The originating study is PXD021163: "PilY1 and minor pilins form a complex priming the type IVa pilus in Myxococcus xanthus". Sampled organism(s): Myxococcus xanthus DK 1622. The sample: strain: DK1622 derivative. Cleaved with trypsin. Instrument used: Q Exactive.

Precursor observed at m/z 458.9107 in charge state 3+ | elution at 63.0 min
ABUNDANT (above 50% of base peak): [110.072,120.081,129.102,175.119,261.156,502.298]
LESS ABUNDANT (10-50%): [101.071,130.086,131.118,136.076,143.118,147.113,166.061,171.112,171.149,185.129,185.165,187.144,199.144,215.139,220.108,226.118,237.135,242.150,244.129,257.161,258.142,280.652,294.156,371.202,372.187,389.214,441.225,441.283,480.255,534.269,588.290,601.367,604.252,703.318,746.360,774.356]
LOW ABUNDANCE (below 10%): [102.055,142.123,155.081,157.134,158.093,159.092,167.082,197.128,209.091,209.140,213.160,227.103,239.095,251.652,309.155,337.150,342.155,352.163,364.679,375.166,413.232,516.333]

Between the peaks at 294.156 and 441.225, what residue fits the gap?
Gap: 147.069 | Match: phenylalanine (F) | Residue mass: 147.068

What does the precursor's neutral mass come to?
Applying (m/z − 1.00728) × 3 yields 1373.710 Da.

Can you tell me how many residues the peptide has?
12 residues in total.

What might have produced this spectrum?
{"VHGFFDAVLQNK": "firm, 99%"}

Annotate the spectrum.
101.071 [immonium Q]; 110.072 [immonium H]; 120.081 [immonium F]; 129.102 [y1-H2O]; 130.086 [y1-NH3]; 143.118 [int. AV-CO]; 147.113 [y1]; 171.112 [int. AV]; 185.165 [int. VL-CO]; 209.140 [a2]; 213.160 [int. VL]; 237.135 [b2]; 242.150 [int. LQ]; 244.129 [y2-NH3]; 251.652 [y4++]; 261.156 [y2]; 294.156 [b3]; 342.155 [int. HGF]; 352.163 [b6++]; 371.202 [y3-H2O]; 372.187 [y3-NH3]; 389.214 [y3]; 413.232 [a4]; 441.225 [b4]; 502.298 [y4]; 588.290 [b5]; 601.367 [y5]; 703.318 [b6]; 746.360 [a7]; 774.356 [b7]

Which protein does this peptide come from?
Agmatinase (MXAN_4431, Q1D421), residues 229 to 240.